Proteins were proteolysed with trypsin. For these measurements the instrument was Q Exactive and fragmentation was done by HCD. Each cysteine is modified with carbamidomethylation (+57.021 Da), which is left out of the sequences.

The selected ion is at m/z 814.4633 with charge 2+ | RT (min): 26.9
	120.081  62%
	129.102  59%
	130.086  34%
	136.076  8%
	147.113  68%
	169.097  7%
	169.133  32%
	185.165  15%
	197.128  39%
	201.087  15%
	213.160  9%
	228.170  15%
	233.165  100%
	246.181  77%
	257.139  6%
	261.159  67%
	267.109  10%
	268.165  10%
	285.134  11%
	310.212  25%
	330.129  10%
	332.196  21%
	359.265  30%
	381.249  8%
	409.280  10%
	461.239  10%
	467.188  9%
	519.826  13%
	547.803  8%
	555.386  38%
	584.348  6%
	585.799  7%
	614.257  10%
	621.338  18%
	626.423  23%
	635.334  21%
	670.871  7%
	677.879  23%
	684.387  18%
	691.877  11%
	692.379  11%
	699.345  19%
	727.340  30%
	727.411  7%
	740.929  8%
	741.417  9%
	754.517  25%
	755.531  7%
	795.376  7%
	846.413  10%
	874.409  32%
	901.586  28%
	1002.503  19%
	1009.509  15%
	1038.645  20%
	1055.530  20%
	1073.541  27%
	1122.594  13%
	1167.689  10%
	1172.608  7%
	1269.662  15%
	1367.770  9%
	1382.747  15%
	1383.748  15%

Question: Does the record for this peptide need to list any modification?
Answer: No, none to report.

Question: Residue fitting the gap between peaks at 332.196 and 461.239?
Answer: Gap: 129.043 | Match: glutamate (E) | Residue mass: 129.043

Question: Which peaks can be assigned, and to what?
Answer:
147.113	y_1 +K
246.181	y_2 +V
359.265	y_3 +I
555.386	y_5 +PV
626.423	y_6 +A
754.517	y_7 +K
901.586	y_8 +F
1038.645	y_9 +H
519.826	y_9++
1167.689	y_10 +E
584.348	y_10++
1367.770	y_12 +AE
684.387	y_12++
740.929	y_13++ +L
261.159	b_2 +FL
332.196	b_3 +A
461.239	b_4 +E
727.340	b_6 +EH
874.409	b_7 +F
1002.503	b_8 +K
1073.541	b_9 +A
585.799	b_10++ +P
1269.662	b_11 +V
635.334	b_11++
1382.747	b_12 +I
691.877	b_12++
741.417	b_13++ +V
129.102	y_1-H2O
130.086	y_1-NH3
228.170	y_2-H2O
1055.530	b_9-H2O
233.165	a_2
699.345	a_6
846.413	a_7
169.097	int(AP)
169.133	int(PV-CO)
185.165	int(VI-CO)
197.128	int(PV)
201.087	int(AE)
213.160	int(VI)
257.139	int(HF-CO)
267.109	int(EH)
268.165	int(APV)
285.134	int(HF)
310.212	int(PVI)
330.129	int(AEE)
381.249	int(APVI)
409.280	int(PVIV)
467.188	int(AEEH)
120.081	F immonium
692.379	b_12++ M+1
1383.748	b_12 M+1

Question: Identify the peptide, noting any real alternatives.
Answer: FLAEEHFKAPVIVK (almost certain)